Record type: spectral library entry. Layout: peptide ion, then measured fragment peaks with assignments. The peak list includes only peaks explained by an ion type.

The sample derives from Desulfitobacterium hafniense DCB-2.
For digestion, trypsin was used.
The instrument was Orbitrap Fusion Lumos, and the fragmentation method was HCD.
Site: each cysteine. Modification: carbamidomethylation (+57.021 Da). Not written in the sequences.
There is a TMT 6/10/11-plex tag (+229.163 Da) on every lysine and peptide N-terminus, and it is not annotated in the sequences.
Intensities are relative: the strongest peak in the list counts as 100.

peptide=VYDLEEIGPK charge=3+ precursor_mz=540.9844
[102.056, 20] "imm. E"
[136.077, 1] "imm. Y"
[155.083, 3] "int. GP"
[171.115, 2] "int. IG"
[215.142, 7] "int. LE-CO"
[225.126, 3] "int. LE-H2O"
[230.173, 32] "whole tag"
[231.100, 2] "int. EE-CO"
[237.171, 46] "y2++"
[241.085, 9] "int. EE-H2O"
[243.137, 3] "int. LE"
[259.096, 7] "int. EE"
[265.682, 6] "y3++"
[301.247, 10] "a1+"
[329.243, 22] "b1+"
[359.254, 1] "y1-NH3+"
[376.281, 75] "y1+"
[464.313, 2] "a2+"
[473.335, 86] "y2+"
[492.309, 13] "b2+"
[512.347, 4] "y3-H2O+"
[530.357, 98] "y3+"
[607.337, 100] "b3+"
[643.443, 10] "y4+"
[692.428, 4] "a4+"
[720.423, 40] "b4+"
[754.476, 2] "y5-H2O+"
[772.487, 3] "y5+"
[821.472, 9] "a5+"
[849.466, 51] "b5+"
[950.516, 10] "a6+"
[960.500, 2] "b6-H2O+"
[978.511, 40] "b6+"
Confidence: 99%

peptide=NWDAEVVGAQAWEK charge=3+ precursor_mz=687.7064
[101.072, 8] "imm. Q"
[102.056, 9] "imm. E"
[159.093, 12] "imm. W"
[230.172, 90] "whole tag"
[344.216, 15] "b1+"
[376.279, 82] "y1+"
[487.312, 8] "y2-H2O+"
[505.322, 32] "y2+"
[645.324, 35] "b3+"
[691.403, 37] "y3+"
[716.362, 26] "b4+"
[762.440, 19] "y4+"
[817.412, 11] "a5+"
[845.405, 100] "b5+"
[944.474, 43] "b6+"
[1018.557, 6] "y7+"
[1043.543, 8] "b7+"
[1100.564, 8] "b8+"
Confidence: 99%

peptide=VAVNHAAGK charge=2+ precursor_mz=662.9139
[110.072, 28] "imm. H"
[209.104, 4] "int. HA"
[224.115, 3] "int. NH-CO"
[230.171, 100] "whole tag"
[252.110, 8] "int. NH"
[301.245, 31] "a1+"
[323.148, 6] "int. NHA"
[329.241, 44] "b1+"
[356.722, 3] "y5++"
[367.216, 4] "b5-NH3++"
[372.283, 8] "a2+"
[376.278, 25] "y1+"
[394.186, 3] "int. NHAA"
[400.278, 65] "b2+"
[422.217, 6] "int. AVNH"
[433.300, 31] "y2+"
[471.352, 11] "a3+"
[499.348, 38] "b3+"
[504.338, 53] "y3+"
[575.375, 54] "y4+"
[585.397, 6] "a4+"
[613.391, 46] "b4+"
[653.907, 3] "parent-H2O++"
[654.400, 16] "parent-NH3++"
[712.435, 32] "y5+"
[722.456, 18] "a5+"
[733.424, 9] "b5-NH3+"
[750.451, 34] "b5+"
[793.493, 5] "a6+"
[809.453, 4] "y6-NH3+"
[821.488, 22] "b6+"
[826.478, 32] "y6+"
[892.526, 12] "b7+"
[925.547, 15] "y7+"
[949.548, 5] "b8+"
[996.585, 26] "y8+"
Confidence: 99%

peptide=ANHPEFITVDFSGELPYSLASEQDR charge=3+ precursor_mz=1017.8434
[110.072, 7] "imm. H"
[120.082, 22] "imm. F"
[136.077, 17] "imm. Y"
[175.120, 37] "y1+"
[230.172, 100] "whole tag"
[276.661, 6] "b3++"
[330.148, 7] "int. PYS-H2O"
[348.158, 7] "int. PYS"
[374.174, 19] "int. PEF"
[389.709, 52] "b5++"
[415.254, 20] "b2+"
[418.207, 10] "y3+"
[463.244, 44] "b6++"
[519.787, 11] "b7++"
[524.319, 33] "a3+"
[552.314, 67] "b3+"
[561.305, 33] "b8-H2O++"
[634.284, 8] "y5+"
[677.359, 11] "b10++"
[705.321, 9] "y6+"
[778.411, 11] "b5+"
[818.402, 6] "y7+"
[897.487, 7] "a6+"
[905.440, 14] "y8+"
[925.482, 10] "b6+"
[1038.563, 8] "b7+"
[1068.502, 8] "y9+"
[1147.551, 7] "y10-H2O+"
[1165.557, 52] "y10+"
[1278.644, 9] "y11+"
[1464.703, 8] "y13+"
Confidence: 99%